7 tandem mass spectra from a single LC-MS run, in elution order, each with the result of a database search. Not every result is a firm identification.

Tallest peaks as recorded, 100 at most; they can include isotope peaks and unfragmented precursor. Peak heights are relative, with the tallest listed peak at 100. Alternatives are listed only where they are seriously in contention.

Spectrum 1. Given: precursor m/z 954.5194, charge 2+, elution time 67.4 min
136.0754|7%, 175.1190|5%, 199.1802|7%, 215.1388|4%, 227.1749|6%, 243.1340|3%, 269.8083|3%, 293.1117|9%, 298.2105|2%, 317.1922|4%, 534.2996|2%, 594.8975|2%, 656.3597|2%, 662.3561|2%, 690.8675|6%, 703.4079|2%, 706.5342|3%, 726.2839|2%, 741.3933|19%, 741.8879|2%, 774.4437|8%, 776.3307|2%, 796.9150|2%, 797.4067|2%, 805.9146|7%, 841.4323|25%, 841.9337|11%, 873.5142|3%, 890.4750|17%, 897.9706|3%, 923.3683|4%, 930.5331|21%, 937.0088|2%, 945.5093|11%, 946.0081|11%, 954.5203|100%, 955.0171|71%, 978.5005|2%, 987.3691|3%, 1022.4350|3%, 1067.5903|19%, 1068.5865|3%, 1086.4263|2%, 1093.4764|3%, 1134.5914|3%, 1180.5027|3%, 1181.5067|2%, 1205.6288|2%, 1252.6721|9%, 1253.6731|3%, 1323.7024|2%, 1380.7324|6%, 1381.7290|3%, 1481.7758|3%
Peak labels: no ion series assigned
Candidate: no peptide assigned
Observed mass: 1907.024 Da

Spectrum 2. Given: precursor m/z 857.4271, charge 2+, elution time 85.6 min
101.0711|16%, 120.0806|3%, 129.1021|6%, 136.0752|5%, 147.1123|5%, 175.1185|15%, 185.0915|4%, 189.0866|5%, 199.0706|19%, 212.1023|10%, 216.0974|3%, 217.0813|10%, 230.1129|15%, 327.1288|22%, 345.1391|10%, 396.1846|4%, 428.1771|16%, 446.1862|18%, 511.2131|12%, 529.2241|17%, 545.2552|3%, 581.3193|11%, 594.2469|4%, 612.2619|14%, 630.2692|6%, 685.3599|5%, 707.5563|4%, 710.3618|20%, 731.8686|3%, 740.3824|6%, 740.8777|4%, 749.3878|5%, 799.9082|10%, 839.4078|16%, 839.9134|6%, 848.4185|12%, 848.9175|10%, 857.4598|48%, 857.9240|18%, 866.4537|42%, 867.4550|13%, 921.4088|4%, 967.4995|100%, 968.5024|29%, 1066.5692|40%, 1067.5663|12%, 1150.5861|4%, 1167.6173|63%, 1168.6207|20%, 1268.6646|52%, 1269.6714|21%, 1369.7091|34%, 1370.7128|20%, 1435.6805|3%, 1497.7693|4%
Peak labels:
- 147.11: y1
- 581.32: y4
- 710.36: y5
- 866.45: y7
- 967.50: y8
- 1066.57: y9
- 1167.62: y10
- 1268.66: y11
- 129.10: y1-H2O
- 1150.59: y10-NH3
- 189.09: internal-ST
- 216.10: internal-QS
- 101.07: Q immonium
- 120.08: F immonium
- 867.46: y7 iso1
- 968.50: y8 iso1
- 1067.57: y9 iso1
- 1168.62: y10 iso1
- 1269.67: y11 iso1
Candidate: DNQSTTVTGVEMFRK via the M+1 peak
Chance of being right: 85%
Chemical formula: C71H117N21O26S
Calculated monoisotopic mass: 1711.8199 Da
Observed mass: 1712.840 Da (M+1 peak)
Stretches of unproven order: D1-S4, G9-V10, M12-R14

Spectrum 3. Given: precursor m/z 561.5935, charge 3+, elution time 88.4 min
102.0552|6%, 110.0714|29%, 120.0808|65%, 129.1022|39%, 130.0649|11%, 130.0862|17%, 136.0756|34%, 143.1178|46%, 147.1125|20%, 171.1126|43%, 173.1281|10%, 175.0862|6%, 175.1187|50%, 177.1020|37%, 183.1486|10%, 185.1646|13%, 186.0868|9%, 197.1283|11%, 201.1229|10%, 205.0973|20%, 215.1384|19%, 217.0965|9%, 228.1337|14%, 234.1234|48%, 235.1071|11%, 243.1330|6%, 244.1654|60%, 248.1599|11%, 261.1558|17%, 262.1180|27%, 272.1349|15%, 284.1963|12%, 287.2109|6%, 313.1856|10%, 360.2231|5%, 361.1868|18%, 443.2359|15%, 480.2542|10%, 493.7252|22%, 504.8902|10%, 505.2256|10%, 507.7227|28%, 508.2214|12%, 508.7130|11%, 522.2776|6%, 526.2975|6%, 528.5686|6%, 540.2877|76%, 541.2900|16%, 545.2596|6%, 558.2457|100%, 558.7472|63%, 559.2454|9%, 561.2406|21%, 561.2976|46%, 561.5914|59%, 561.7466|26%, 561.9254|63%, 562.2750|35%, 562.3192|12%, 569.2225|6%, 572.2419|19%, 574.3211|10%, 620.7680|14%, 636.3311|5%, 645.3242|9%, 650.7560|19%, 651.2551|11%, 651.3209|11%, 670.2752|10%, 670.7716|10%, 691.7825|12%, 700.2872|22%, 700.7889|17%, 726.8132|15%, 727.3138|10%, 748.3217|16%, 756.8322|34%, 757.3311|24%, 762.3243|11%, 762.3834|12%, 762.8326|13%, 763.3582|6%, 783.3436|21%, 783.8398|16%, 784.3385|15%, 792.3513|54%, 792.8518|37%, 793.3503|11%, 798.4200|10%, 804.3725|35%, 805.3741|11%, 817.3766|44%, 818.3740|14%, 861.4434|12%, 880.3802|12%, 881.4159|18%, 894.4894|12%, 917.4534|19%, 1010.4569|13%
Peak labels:
- 175.12: y1
- 443.24: y4
- 540.29: y5
- 569.22: y10(2+)
- 650.76: y11(2+)
- 700.29: y12(2+)
- 756.83: y13(2+)
- 504.89: y13(3+)
- 792.35: y14(2+)
- 528.57: y14(3+)
- 171.11: b2
- 284.20: b3
- 272.13: y2-NH3
- 691.78: y12-NH3(2+)
- 748.32: y13-NH3(2+)
- 783.34: y14-H2O(2+)
- 143.12: a2
- 561.59: prec(3+)
- 136.08: Y immonium
- 505.23: y13(3+) iso1
- 541.29: y5 iso1
- 561.93: prec(3+) iso1
- 651.26: y11(2+) iso1
- 700.79: y12(2+) iso1
- 757.33: y13(2+) iso1
- 783.84: y14-H2O(2+) iso1
- 784.34: y14-H2O(2+) iso2
- 792.85: y14(2+) iso1
- 793.35: y14(2+) iso2
Candidate: VALVYGQMNEPPGNR with a calcium ion in place of two protons (+37.947 Da); the site is not settled
Chance of being right: 90%
Observed mass: 1681.759 Da

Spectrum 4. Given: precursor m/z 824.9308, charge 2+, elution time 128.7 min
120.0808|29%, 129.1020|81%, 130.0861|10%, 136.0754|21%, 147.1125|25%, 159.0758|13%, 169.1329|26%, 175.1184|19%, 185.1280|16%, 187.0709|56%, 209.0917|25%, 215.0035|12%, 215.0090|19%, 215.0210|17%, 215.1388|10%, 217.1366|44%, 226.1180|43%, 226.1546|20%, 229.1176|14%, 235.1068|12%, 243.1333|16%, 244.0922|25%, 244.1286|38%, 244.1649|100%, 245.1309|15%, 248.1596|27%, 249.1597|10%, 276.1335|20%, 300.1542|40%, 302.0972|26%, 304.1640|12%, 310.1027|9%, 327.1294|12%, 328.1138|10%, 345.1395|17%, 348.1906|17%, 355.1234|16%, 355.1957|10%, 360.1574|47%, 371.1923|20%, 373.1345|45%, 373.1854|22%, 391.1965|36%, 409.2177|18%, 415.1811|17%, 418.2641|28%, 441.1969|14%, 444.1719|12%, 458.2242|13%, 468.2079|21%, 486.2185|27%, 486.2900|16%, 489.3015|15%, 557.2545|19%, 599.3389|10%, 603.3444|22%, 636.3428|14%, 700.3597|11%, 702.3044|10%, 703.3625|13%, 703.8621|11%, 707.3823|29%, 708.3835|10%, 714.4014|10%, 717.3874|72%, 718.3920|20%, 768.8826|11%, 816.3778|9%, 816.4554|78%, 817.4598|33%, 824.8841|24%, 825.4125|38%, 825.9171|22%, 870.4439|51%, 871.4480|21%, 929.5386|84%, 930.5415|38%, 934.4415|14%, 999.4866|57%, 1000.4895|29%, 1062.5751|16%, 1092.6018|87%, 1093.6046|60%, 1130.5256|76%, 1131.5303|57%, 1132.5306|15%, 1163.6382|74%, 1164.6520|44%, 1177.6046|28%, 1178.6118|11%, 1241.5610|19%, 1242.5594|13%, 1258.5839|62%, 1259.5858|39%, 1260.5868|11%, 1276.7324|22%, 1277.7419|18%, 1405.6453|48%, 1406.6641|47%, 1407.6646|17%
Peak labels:
- 147.11: y1
- 248.16: y2
- 418.26: y4
- 489.30: y5
- 603.34: y6
- 717.39: y7
- 816.46: y8
- 929.54: y9
- 1092.60: y10
- 1163.64: y11
- 1276.73: y12
- 187.07: b2
- 244.09: b3
- 373.13: b4
- 486.22: b5
- 557.25: b6
- 129.10: y1-H2O
- 130.09: y1-NH3
- 700.36: y7-NH3
- 355.12: b4-H2O
- 468.21: b5-H2O
- 702.30: b7-H2O
- 159.08: a2
- 345.14: a4
- 458.22: a5
- 300.15: internal-GEL
- 302.10: internal-DGE
- 348.19: internal-LAY
- 371.19: internal-GELA
- 415.18: internal-DGEL
- 136.08: Y immonium
- 718.39: y7 iso1
- 817.46: y8 iso1
- 930.54: y9 iso1
- 1093.60: y10 iso1
- 1277.74: y12 iso1
Candidate: ADGELAYLVNNAGITK
Chance of being right: 99%
Chemical formula: C72H117N19O25
Calculated monoisotopic mass: 1647.8468 Da
Observed mass: 1647.847 Da
Stretches of unproven order: A1-D2, G13-I14

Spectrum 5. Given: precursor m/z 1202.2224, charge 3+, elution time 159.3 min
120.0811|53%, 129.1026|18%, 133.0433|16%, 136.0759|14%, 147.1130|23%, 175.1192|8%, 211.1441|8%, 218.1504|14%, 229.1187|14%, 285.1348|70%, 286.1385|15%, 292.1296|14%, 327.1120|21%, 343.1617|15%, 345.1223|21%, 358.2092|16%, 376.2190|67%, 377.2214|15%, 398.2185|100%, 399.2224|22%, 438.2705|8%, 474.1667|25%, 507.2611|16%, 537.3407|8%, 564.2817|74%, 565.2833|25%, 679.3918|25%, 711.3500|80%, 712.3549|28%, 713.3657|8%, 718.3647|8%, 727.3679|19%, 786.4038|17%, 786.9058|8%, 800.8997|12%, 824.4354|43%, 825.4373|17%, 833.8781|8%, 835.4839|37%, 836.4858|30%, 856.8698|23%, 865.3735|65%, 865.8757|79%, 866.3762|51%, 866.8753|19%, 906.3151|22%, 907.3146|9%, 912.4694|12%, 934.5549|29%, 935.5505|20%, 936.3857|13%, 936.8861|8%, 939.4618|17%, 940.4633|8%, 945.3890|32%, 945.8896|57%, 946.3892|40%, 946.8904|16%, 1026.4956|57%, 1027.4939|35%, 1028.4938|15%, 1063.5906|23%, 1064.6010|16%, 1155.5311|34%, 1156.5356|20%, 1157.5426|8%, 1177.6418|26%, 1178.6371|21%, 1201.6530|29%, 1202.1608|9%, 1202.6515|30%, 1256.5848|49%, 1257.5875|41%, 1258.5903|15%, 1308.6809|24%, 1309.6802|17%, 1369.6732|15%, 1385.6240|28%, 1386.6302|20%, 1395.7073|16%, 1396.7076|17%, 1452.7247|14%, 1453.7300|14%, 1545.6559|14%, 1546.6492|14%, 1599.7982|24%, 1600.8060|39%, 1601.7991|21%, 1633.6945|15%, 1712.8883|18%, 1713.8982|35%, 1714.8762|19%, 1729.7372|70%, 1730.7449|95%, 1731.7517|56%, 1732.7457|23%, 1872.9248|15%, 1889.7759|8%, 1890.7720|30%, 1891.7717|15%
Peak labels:
- 147.11: y1
- 218.15: y2
- 376.22: y4
- 507.26: y5
- 564.28: y6
- 711.35: y7
- 824.44: y8
- 939.46: y9
- 1026.50: y10
- 1155.53: y11
- 1256.58: y12
- 285.13: b2
- 398.22: b3
- 679.39: b6
- 835.48: b8
- 934.55: b9
- 1063.59: b10
- 1177.64: b11
- 1308.68: b12
- 1395.71: b13
- 1452.72: b14
- 1599.80: b15
- 1712.89: b16
- 1872.92: b17
- 129.10: y1-H2O
- 358.21: y4-H2O
- 718.36: b14-NH3(2+)
- 211.14: internal-IP
- 229.12: internal-VE
- 292.13: internal-SGF
- 343.16: internal-VEN
- 438.27: internal-PLAGV
- 537.34: internal-PLAGVV
- 120.08: F immonium
- 133.04: C(cam) immonium
- 286.14: b2 iso1
- 377.22: y4 iso1
- 399.22: b3 iso1
- 565.28: y6 iso1
- 712.35: y7 iso1
- 825.44: y8 iso1
- 836.49: b8 iso1
- 935.55: b9 iso1
- 940.46: y9 iso1
- 1027.49: y10 iso1
- 1028.49: y10 iso2
- 1064.60: b10 iso1
- 1156.54: y11 iso1
- 1157.54: y11 iso2
- 1178.64: b11 iso1
- 1257.59: y12 iso1
- 1258.59: y12 iso2
- 1309.68: b12 iso1
- 1396.71: b13 iso1
- 1453.73: b14 iso1
- 1600.81: b15 iso1
- 1601.80: b15 iso2
- 1713.90: b16 iso1
Candidate: FHIPLAGVVENMSGFIC[Carbamidomethyl]P[Oxidation]SC[Carbamidomethyl]DTESDIFGMGTAK via the M+1 peak
Chance of being right: 90%
Chemical formula: C156H239N39O51S4
Calculated monoisotopic mass: 3602.6190 Da
Observed mass: 3603.645 Da (M+1 peak)
Stretches of unproven order: F1-H2, P4-A6, G7-V8, P18-D21, G30-T31

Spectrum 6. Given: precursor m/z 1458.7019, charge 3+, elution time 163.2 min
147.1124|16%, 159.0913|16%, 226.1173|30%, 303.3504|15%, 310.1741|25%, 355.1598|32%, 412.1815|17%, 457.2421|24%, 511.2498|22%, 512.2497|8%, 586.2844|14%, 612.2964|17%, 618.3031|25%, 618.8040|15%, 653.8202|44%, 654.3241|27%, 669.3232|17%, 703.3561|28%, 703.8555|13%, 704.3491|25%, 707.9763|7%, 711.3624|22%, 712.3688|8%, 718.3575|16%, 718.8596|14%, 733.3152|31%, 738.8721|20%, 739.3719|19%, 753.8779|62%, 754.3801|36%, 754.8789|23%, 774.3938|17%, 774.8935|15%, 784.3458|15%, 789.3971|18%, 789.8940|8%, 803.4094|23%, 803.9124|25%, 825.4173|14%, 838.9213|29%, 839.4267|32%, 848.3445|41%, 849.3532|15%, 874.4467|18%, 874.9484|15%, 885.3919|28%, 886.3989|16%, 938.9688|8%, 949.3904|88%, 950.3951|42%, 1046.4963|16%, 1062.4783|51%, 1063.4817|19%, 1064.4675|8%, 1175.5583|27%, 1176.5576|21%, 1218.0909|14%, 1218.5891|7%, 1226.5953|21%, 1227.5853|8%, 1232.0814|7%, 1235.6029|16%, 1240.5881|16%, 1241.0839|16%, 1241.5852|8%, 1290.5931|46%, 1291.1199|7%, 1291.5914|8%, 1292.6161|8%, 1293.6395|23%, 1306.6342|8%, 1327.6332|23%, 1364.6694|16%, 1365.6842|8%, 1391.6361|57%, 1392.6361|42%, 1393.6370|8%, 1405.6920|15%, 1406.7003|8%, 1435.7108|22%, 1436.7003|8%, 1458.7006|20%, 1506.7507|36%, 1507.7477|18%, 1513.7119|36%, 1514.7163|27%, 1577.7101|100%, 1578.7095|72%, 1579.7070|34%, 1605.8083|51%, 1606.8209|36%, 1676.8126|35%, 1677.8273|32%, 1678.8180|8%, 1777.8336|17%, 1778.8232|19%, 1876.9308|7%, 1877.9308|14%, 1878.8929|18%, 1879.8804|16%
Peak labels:
- 147.11: y1
- 310.17: y2
- 457.24: y3
- 586.28: y4
- 733.32: y5
- 848.34: y6
- 949.39: y7
- 1062.48: y8
- 1175.56: y9
- 1290.59: y10
- 1391.64: y11
- 1577.71: y12
- 1777.83: y14
- 1878.89: y15
- 1392.64: y38(3+)
- 612.30: b6
- 711.36: b7
- 1293.64: b12
- 1364.67: b13
- 1435.71: b14
- 718.36: b14(2+)
- 1506.75: b15
- 753.88: b15(2+)
- 1605.81: b16
- 803.41: b16(2+)
- 838.92: b17(2+)
- 874.45: b18(2+)
- 1876.93: b19
- 938.97: b19(2+)
- 669.32: y5-CH4SO
- 784.35: y6-CH4SO
- 885.39: y7-CH4SO
- 1226.60: y10-CH4SO
- 1327.63: y11-CH4SO
- 1513.71: y12-CH4SO
- 159.09: W immonium
- 712.37: b7 iso1
- 718.86: b14(2+) iso1
- 754.38: b15(2+) iso1
- 754.88: b15(2+) iso2
- 803.91: b16(2+) iso1
- 839.43: b17(2+) iso1
- 849.35: y6 iso1
- 874.95: b18(2+) iso1
- 886.40: y7-CH4SO iso1
- 950.40: y7 iso1
- 1063.48: y8 iso1
- 1176.56: y9 iso1
- 1291.59: y10 iso1
- 1365.68: b13 iso1
- 1507.75: b15 iso1
- 1514.72: y12-CH4SO iso1
- 1578.71: y12 iso1
- 1579.71: y12 iso2
- 1606.82: b16 iso1
- 1778.82: y14 iso1
- 1877.93: b19 iso1
- 1879.88: y15 iso1
Candidate: VVP[Oxidation]QDGVPREEAAAAVAAESSTGTWTTVWTDLLTDM[Oxidation]EFYK
Chance of being right: 70%
Observed mass: 4373.084 Da

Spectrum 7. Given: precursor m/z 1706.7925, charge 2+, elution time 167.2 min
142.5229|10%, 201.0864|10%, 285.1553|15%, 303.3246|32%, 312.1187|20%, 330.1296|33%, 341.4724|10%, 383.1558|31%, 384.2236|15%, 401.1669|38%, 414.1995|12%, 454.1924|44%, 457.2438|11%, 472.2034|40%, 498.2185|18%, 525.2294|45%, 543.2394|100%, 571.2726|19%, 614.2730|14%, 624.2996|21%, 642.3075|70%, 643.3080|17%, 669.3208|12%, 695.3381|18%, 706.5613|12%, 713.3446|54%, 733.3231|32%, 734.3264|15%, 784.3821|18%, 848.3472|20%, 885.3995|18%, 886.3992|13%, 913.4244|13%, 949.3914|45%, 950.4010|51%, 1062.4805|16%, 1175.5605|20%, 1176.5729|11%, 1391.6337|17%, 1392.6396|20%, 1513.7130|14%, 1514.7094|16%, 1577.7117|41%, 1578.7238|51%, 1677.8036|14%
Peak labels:
- 457.24: y3
- 733.32: y5
- 848.35: y6
- 949.39: y7
- 1062.48: y8
- 1175.56: y9
- 1391.63: y11
- 1577.71: y12
- 330.13: b3
- 401.17: b4
- 472.20: b5
- 543.24: b6
- 642.31: b7
- 713.34: b8
- 784.38: b9
- 913.42: b10
- 669.32: y5-CH4SO
- 885.40: y7-CH4SO
- 1513.71: y12-CH4SO
- 312.12: b3-H2O
- 383.16: b4-H2O
- 454.19: b5-H2O
- 525.23: b6-H2O
- 624.30: b7-H2O
- 695.34: b8-H2O
- 201.09: internal-EA
- 285.16: internal-AAAA
- 643.31: b7 iso1
- 734.33: y5 iso1
- 886.40: y7-CH4SO iso1
- 950.40: y7 iso1
- 1176.57: y9 iso1
- 1392.64: y11 iso1
- 1514.71: y12-CH4SO iso1
- 1578.72: y12 iso1
Candidate: EEAAAAVAAESSTGTWTTVWTDLLTDM[Oxidation]EFYK via the M+2 peak
Chance of being right: 99%
Chemical formula: C151H224N34O54S
Calculated monoisotopic mass: 3409.5548 Da
Observed mass: 3411.570 Da (M+2 peak)
Stretches of unproven order: E1-A3, S11-V19, T21-D22, M27-E28, F29-K31

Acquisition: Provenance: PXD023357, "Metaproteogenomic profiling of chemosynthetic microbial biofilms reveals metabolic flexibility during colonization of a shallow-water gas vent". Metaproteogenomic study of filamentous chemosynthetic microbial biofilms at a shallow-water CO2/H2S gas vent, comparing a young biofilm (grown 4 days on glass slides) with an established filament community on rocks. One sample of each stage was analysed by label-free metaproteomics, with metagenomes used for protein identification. The sample: organism: microbial mat metagenome (Epsilon- and Gammaproteobacteria); material: filamentous microbial biofilm; setting: shallow-water marine gas vent, about 3 m depth; extract: total protein, Laemmli buffer and urea, in-gel trypsin digest; method: label-free nanoLC-MS/MS, C18, Q Exactive HF, data-dependent acquisition. Digestion protease: trypsin.